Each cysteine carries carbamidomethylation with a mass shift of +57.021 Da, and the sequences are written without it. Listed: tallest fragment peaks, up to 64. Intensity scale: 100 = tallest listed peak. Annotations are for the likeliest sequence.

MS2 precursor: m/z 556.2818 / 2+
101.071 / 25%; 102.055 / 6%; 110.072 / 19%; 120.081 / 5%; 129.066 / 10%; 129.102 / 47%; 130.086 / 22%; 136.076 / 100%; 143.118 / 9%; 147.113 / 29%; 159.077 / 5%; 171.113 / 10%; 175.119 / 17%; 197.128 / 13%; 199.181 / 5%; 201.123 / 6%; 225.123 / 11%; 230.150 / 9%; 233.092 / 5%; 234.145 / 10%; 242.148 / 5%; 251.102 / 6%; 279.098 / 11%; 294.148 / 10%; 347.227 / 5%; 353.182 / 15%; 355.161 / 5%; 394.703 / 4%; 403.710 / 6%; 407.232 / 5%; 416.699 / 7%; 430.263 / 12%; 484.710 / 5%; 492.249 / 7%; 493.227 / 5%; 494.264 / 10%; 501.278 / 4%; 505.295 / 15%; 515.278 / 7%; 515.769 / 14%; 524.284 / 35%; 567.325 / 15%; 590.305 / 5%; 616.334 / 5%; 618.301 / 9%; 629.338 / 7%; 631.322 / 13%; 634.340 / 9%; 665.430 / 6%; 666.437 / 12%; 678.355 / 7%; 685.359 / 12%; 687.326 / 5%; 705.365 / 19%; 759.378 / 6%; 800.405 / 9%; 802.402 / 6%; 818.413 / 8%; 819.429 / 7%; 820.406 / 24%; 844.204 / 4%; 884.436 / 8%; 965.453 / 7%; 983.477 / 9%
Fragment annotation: 147.113 y1 | 294.148 y2 | 407.232 y3 | 494.264 y4 | 631.322 y5 | 759.378 y6 | 225.123 b2 | 353.182 b3 | 618.301 b5 | 818.413 b7 | 965.453 b8 | 129.102 y1-H2O | 130.086 y1-NH3 | 230.150 y2-CH4SO | 430.263 y4-CH4SO | 567.325 y5-CH4SO | 492.249 y8-NH3²⁺ | 687.326 b6-H2O | 800.405 b7-H2O | 197.128 a2 | 590.305 a5 | 524.284 prec-CH4SO²⁺ | 101.071 immonium Q | 110.072 immonium H
Best match: [Gln->pyro-Glu]-QLQQHSLM[Oxidation]K, probability 0.99
Molecular formula: C47H78N14O15S
Error: -0.1 ppm
Measured neutral mass: 1110.549 Da
Stretches of unproven order: Q1-L2

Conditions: The sample was prepared from Mus musculus. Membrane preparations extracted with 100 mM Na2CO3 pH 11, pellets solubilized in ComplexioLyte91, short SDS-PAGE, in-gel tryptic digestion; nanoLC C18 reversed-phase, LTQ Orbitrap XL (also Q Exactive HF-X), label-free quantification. Sample conditions: genotype: wild type; material: forebrain; extract: integral membrane fraction (carbonate-extracted); time: adult. Digestion protease: trypsin.